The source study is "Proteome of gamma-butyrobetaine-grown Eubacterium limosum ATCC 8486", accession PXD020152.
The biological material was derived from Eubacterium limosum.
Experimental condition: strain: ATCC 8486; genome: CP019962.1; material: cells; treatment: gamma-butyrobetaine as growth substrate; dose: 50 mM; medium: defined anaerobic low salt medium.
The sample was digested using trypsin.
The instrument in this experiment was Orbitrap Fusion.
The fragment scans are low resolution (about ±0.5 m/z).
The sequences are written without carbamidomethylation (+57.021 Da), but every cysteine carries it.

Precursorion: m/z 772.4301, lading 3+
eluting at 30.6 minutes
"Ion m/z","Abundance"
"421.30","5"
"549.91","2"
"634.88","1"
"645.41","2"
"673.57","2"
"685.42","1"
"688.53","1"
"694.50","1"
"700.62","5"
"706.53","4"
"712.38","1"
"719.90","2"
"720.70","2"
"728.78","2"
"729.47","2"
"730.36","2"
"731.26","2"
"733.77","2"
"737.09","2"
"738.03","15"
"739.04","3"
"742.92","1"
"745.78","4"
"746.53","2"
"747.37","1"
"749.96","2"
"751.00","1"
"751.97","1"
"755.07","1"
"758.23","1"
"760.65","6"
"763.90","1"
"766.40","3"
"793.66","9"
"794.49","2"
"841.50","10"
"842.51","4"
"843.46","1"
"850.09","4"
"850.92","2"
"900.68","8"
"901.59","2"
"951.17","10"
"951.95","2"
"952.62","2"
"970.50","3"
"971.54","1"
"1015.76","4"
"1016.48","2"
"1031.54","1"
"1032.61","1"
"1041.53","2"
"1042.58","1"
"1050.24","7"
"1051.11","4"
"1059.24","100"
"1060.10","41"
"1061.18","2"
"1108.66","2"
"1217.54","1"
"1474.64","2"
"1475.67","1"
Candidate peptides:
1. VVSETTLSETVAKEPVAQIVSK: 0.99
Modifications: none
Formula: C101H175N25O36
Theoretical neutral mass: 2314.2632 Da
Matched intensity: 62%
Bond coverage: 10 of 21
Observed mass: 2314.268 Da
Order not shown by the fragments: E9-K13, P15-V16, A17-K22
Annotation:
645.41	y6
841.50	y8
421.30	y8++
970.50	y9
749.96	y14++
793.66	y15++
850.09	y16++
900.68	y17++
951.17	y18++
1015.76	y19++
1059.24	y20++
706.53	y20+++
730.36	b7
1474.64	b14
738.03	b14++
1050.24	y20-H2O++
766.40	parent-H2O+++
842.51	y8 isotope
971.54	y9 isotope
1475.67	b14 isotope